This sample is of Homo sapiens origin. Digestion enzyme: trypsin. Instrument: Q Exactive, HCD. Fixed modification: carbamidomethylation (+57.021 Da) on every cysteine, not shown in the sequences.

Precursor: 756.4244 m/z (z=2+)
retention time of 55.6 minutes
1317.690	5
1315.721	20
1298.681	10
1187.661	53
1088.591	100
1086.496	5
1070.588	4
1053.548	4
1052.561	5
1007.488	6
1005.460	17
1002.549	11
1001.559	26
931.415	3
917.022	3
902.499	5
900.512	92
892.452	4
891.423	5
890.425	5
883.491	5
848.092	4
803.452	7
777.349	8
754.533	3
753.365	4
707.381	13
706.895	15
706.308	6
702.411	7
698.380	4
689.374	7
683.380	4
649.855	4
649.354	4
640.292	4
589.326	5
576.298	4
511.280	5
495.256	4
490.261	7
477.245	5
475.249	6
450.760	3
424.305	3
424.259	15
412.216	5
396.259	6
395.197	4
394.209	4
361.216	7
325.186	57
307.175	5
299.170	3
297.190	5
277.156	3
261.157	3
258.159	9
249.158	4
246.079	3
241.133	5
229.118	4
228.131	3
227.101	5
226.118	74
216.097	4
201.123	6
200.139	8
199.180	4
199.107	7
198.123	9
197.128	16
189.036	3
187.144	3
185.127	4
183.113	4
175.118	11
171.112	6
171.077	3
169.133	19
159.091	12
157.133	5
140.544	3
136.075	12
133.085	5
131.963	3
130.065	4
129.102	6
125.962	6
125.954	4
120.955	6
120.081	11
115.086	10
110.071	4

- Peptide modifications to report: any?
  No, nothing to report.

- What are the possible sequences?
  VPQVSTPTLVEVSR (near certain, 99%)

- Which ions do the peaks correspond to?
  175.118 is y1; 361.216 is y3; 490.261 is y4; 589.326 is y5; 702.411 is y6; 803.452 is y7; 900.512 is y8; 450.760 is y8^2; 1001.559 is y9; 1088.591 is y10; 1187.661 is y11; 1315.721 is y12; 706.895 is y13^2; 197.128 is b2; 325.186 is b3; 424.259 is b4; 883.491 is y8-NH3; 1070.588 is y10-H2O; 1298.681 is y12-NH3; 649.354 is y12-H2O^2; 649.855 is y12-NH3^2; 698.380 is y13-NH3^2; 307.175 is b3-H2O; 169.133 is a2; 297.190 is a3; 396.259 is a4; 171.112 is TP-CO internal; 198.123 is PQ-CO internal; 199.107 is TP internal; 201.123 is VE-CO internal; 226.118 is PQ internal; 229.118 is VE internal; 412.216 is PQVS internal

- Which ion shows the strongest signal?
  That peak, m/z 1088.591, is y10: the last 10 residues (STPTLVEVSR), charge 1+.

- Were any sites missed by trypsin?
  There are none.

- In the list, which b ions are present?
  b2, b3 and b4.